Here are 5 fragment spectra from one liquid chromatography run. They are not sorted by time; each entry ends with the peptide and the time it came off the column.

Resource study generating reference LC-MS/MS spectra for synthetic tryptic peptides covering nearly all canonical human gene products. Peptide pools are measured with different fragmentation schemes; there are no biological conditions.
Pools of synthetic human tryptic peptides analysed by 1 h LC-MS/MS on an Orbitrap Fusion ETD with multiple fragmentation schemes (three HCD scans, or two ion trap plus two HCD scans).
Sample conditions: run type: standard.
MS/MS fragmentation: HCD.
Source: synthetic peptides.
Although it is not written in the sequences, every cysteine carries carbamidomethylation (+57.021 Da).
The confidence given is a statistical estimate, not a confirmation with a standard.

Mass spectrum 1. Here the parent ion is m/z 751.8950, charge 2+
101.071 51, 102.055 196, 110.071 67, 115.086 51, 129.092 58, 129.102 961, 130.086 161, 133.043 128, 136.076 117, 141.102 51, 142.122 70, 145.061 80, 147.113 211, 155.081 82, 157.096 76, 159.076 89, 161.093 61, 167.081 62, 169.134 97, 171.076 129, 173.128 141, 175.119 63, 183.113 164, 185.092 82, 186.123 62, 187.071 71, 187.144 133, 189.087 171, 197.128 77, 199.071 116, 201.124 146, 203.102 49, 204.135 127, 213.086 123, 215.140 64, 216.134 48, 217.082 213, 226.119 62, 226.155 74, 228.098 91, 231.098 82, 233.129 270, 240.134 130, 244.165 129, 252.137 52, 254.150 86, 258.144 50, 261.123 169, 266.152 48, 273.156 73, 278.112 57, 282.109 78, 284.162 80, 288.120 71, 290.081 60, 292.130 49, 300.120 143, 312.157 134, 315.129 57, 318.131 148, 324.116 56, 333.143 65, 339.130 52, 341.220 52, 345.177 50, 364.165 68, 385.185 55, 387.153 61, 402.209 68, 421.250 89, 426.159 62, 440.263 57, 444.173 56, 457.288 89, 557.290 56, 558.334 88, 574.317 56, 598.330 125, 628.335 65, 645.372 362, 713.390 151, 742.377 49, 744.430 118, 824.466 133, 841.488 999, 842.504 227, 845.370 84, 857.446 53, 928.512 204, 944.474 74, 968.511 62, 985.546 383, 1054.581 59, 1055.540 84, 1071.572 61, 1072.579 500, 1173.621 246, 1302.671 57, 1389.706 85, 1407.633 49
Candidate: ISETSGSPVSTGRPK
Estimated confidence: firm, 99%
Fragment matches: 841.49 (y8+), 129.10 (y1-H2O+), 1072.58 (y11+), 985.55 (y10+), 645.37 (y6+), 1173.62 (y12+), 147.11 (y1+), 928.51 (y9+), 102.06 (Imm-E), 183.11 (b2-H2O+), 130.09 (y1-NH3+), 318.13 (internal SET), 201.12 (b2+), 300.12 (internal SET-H2O), 173.13 (a2+), 312.16 (b3-H2O+), 824.47 (y8-NH3+), 244.17 (y2+), 598.33 (internal PVSTGR), 744.43 (y7+), 457.29 (y4+), 421.25 (y8++), 558.33 (y5+), 1389.71 (y14+), 1055.54 (y11-NH3+), 284.16 (internal SPV), 226.16 (y2-H2O+), 402.21 (internal STGR), 628.34 (y6-NH3+), 333.14 (internal TSGS), 968.51 (y10-NH3+), 1054.58 (y11-H2O+), 1302.67 (y13+), 440.26 (y4-NH3+), 345.18 (internal VSTG), 266.15 (internal SPV-H2O)
Recorded at 17.6 min

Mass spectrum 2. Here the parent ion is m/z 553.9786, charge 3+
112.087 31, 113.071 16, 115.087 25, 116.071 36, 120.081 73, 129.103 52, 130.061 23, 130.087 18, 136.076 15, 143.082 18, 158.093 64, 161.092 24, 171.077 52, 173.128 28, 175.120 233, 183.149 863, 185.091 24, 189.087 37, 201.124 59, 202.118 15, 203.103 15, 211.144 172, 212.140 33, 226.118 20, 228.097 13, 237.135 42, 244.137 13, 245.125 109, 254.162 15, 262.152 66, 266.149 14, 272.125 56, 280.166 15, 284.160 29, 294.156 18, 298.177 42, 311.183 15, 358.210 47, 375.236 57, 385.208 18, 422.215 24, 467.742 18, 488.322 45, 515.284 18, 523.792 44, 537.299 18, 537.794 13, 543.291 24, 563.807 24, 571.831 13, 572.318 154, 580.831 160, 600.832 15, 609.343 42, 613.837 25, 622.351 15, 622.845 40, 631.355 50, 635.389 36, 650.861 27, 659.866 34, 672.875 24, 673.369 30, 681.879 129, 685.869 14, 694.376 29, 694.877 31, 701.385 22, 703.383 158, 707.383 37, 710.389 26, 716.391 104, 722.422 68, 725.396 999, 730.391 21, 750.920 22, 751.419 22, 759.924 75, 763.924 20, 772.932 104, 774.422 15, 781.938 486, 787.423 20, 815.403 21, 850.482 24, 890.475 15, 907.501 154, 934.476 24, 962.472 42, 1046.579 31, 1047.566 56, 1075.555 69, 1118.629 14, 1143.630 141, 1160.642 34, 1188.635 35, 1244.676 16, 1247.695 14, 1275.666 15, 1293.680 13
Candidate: PLSTTPRGQSFLLSR
Estimated confidence: firm, 99%
Fragment matches: 725.40 (y13++), 183.15 (a2+), 781.94 (y14++), 175.12 (y1+), 211.14 (b2+), 580.83 (y10++), 572.32 (y10-NH3++), 907.50 (y8+), 1143.63 (y10-NH3+), 681.88 (y12++), 245.13 (y2-NH3+), 716.39 (y13-H2O++), 772.93 (y14-H2O++), 120.08 (Imm-F), 722.42 (y6+), 262.15 (y2+), 158.09 (y1-NH3+), 201.12 (internal LS), 375.24 (y3+), 171.08 (internal ST-H2O), 631.36 (y11++), 358.21 (y3-NH3+), 488.32 (y4+), 523.79 (y9-NH3++), 298.18 (b3+), 622.85 (y11-NH3++), 189.09 (internal ST), 635.39 (y5+), 112.09 (Imm-R-NH3), 1046.58 (y9-NH3+), 673.37 (y12-NH3++), 173.13 (internal LS-CO), 672.88 (y12-H2O++), 185.09 (internal TT-H2O), 161.09 (internal ST-CO), 850.48 (y7+), 1244.68 (y11-NH3+), 622.35 (y11-H2O++), 280.17 (b3-H2O+), 254.16 (internal PR), 311.18 (internal PRG), 890.48 (y8-NH3+), 203.10 (internal TT), 571.83 (y10-H2O++)
Recorded at 33.7 min

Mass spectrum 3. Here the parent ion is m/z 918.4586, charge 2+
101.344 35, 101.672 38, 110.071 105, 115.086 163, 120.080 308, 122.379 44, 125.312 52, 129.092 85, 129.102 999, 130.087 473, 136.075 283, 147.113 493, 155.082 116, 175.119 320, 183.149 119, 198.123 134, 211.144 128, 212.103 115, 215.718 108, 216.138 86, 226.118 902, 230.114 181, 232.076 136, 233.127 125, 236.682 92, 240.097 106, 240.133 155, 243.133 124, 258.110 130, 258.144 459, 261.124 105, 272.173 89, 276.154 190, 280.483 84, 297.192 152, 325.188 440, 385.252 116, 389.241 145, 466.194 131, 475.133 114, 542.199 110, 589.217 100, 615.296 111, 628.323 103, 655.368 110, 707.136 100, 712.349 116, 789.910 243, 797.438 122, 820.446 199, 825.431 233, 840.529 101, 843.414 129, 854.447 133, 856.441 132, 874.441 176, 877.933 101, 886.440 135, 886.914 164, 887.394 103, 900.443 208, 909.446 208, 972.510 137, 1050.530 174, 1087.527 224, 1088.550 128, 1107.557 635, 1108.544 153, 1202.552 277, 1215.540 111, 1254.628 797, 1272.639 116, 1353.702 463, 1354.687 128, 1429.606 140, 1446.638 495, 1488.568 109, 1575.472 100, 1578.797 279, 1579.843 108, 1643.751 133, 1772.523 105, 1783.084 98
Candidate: QEPQVFGTEFCKPLR
Estimated confidence: firm, 99%
Fragment matches: 1254.63 (y10+), 1107.56 (y9+), 1353.70 (y11+), 325.19 (internal PQV), 175.12 (y1+), 120.08 (Imm-F), 1578.80 (y13+), 789.91 (y13++), 909.45 (parent-H2O++), 820.45 (y6+), 230.11 (a2+), 1050.53 (y8+), 466.19 (b4-NH3+), 258.11 (b2+), 385.25 (y3+), 240.10 (b2-H2O+)
Recorded at 36.6 min

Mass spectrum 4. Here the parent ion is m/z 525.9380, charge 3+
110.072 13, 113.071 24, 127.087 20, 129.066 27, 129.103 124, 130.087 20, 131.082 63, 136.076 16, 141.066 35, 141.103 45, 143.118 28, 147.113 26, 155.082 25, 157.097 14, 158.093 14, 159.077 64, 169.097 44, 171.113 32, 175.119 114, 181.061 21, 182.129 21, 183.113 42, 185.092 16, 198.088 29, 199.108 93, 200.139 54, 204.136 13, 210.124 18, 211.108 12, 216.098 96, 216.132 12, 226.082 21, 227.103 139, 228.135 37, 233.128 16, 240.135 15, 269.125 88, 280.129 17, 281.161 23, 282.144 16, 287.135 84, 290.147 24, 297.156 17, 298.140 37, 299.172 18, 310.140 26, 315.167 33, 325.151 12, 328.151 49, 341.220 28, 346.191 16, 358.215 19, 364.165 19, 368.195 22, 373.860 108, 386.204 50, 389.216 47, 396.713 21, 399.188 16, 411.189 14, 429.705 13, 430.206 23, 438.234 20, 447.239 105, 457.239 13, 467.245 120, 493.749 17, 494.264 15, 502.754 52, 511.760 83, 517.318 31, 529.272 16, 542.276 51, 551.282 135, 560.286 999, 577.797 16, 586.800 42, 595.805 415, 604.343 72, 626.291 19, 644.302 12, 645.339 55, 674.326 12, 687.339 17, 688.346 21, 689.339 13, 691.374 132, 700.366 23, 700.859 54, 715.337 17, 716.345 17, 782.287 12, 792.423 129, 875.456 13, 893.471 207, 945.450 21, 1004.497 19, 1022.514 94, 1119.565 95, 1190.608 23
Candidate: ASQVAPETTSSKVDR
Estimated confidence: firm, 99%
Fragment matches: 560.29 (y10++), 595.81 (y11++), 893.47 (y8+), 227.10 (internal PE), 551.28 (y10-H2O++), 691.37 (y6+), 792.42 (y7+), 175.12 (y1+), 447.24 (y8++), 216.10 (internal SQ), 1119.57 (y10+), 1022.51 (y9+), 199.11 (internal PE-CO), 269.13 (b3-H2O+), 287.14 (b3+), 511.76 (y9++), 604.34 (y5+), 159.08 (b2+), 131.08 (a2+), 645.34 (y12++), 700.86 (y13-NH3++), 200.14 (internal QV-CO), 502.75 (y9-H2O++), 386.20 (b4+), 328.15 (internal PET), 389.22 (y3+), 141.10 (internal AP-CO), 169.10 (internal AP), 586.80 (y11-H2O++), 298.14 (internal APE), 228.14 (internal QV), 141.07 (b2-H2O+), 315.17 (internal SQV), 171.11 (internal VA), 198.09 (internal SQ-H2O), 143.12 (internal VA-CO), 310.14 (internal PET-H2O), 290.15 (y2+), 700.37 (y13-H2O++), 1190.61 (y11+), 368.20 (b4-H2O+), 396.71 (y7++), 438.23 (y8-H2O++), 1004.50 (y9-H2O+), 299.17 (internal QVA), 280.13 (internal APE-H2O), 297.16 (internal SQV-H2O), 346.19 (y6++), 399.19 (internal APET), 158.09 (y1-NH3+), 457.24 (b5+), 875.46 (y8-H2O+)
Recorded at 15.5 min

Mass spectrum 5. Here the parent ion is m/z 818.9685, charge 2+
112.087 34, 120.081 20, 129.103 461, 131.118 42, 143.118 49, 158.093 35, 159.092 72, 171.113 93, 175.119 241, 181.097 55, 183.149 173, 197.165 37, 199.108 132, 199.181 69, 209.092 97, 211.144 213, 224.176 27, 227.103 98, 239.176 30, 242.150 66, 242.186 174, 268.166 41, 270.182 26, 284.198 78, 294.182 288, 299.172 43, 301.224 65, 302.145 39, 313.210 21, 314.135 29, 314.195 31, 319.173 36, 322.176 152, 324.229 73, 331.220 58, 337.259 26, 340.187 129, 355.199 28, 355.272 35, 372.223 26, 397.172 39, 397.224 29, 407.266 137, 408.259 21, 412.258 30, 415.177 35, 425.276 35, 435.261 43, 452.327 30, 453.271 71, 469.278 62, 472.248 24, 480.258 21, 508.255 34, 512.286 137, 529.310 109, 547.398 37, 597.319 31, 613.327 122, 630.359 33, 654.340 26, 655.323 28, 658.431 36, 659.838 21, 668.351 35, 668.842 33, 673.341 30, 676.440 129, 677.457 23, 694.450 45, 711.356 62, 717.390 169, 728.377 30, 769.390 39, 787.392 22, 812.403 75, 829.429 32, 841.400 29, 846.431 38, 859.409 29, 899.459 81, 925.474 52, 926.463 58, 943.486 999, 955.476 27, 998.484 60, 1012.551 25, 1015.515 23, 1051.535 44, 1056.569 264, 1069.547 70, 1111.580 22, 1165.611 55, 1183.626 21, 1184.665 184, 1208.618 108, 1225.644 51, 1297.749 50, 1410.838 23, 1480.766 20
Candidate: EPLLKIPESTPLGSR
Estimated confidence: firm, 99%
Fragment matches: 943.49 (y9+), 1056.57 (y10+), 175.12 (y1+), 211.14 (internal PL), 1184.67 (y11+), 242.19 (internal LK), 183.15 (internal PL-CO), 717.39 (y7+), 322.18 (b3-H2O+), 512.29 (y5-NH3+), 199.11 (a2+), 340.19 (b3+), 676.44 (b6-H2O+), 613.33 (y6-NH3+), 529.31 (y5+), 227.10 (b2+), 209.09 (b2-H2O+), 171.11 (internal LG), 324.23 (internal PLL), 453.27 (b4+), 926.46 (y9-NH3+), 925.47 (y9-H2O+), 1297.75 (y12+), 143.12 (internal LG-CO), 694.45 (b6+), 435.26 (b4-H2O+), 268.17 (internal PLG), 302.15 (y3-NH3+), 846.43 (y8+), 319.17 (y3+), 158.09 (y1-NH3+), 425.28 (a4+), 355.27 (internal LLK), 112.09 (Imm-R-NH3), 630.36 (y6+), 452.33 (internal PLLK), 314.14 (internal PES), 355.20 (internal PLGS), 472.25 (y9++), 1410.84 (y13+)
Recorded at 39.7 min